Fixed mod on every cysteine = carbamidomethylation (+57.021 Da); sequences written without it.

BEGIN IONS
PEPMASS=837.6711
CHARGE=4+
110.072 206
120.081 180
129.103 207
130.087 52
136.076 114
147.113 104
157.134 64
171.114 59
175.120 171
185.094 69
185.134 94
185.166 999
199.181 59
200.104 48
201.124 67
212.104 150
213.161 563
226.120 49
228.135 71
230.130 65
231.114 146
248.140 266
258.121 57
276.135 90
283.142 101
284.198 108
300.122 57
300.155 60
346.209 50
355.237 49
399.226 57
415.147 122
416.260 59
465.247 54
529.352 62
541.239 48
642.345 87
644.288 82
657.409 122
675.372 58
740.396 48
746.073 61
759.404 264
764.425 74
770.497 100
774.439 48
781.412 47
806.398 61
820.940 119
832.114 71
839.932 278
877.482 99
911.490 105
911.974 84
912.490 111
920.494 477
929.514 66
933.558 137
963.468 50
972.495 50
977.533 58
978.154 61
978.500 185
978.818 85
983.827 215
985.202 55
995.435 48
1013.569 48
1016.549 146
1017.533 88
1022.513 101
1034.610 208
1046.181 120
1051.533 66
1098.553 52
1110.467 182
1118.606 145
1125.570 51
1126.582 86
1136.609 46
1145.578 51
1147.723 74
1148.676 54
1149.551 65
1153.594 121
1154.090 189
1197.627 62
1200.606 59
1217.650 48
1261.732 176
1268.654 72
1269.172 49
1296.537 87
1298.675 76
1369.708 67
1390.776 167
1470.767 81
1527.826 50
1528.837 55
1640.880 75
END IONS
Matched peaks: 185.166 a2 | 213.161 b2 | 920.494 y15^2 | 983.827 y25^3 | 1034.610 y8 | 110.072 H immonium | 1154.090 y19^2 isotope | 120.081 F immonium | 1261.732 y10 | 175.120 y1 | 1390.776 y11 | 212.104 int. PN | 933.558 y7 | 415.147 int. DPSD | 657.409 y5 | 1153.594 y19^2 | 136.076 Y immonium | 284.198 b3 | 911.490 y15-H2O^2 | 770.497 y6 | 911.974 y15-NH3^2 | 644.288 int. PSDDTK | 764.425 y12^2 | 228.135 int. NL | 185.094 int. PS | 1051.533 y17^2 | 529.352 y4 | 978.154 b26^3 | 300.155 int. LAD | 416.260 y3 | 399.226 b4 | 300.122 int. DPS | 1528.837 y12 isotope | 1527.826 y12 | 355.237 int. LQL | 1217.650 y20^2
Call: VLADPSDDTKGFFDPNTHENLTYLQLLQR - firm
Formula: C149H227N39O49
Monoisotopic mass: 3346.6470 Da
Mass error: +2.5 ppm
Intensity explained: 50%
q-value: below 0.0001
Protein's organism: Homo sapiens
Observed mass: 3346.655 Da

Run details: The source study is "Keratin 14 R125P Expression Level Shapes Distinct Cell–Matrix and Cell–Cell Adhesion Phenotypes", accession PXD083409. Species sampled: Homo sapiens. Recorded for this sample: material: integrin adhesion complexes from keratinocytes; time: 72 h culture; extract: DTBP-crosslinked integrin adhesion complex isolation, in-gel trypsin digestion. Proteins were proteolysed with trypsin. Data were collected on Q Exactive HF.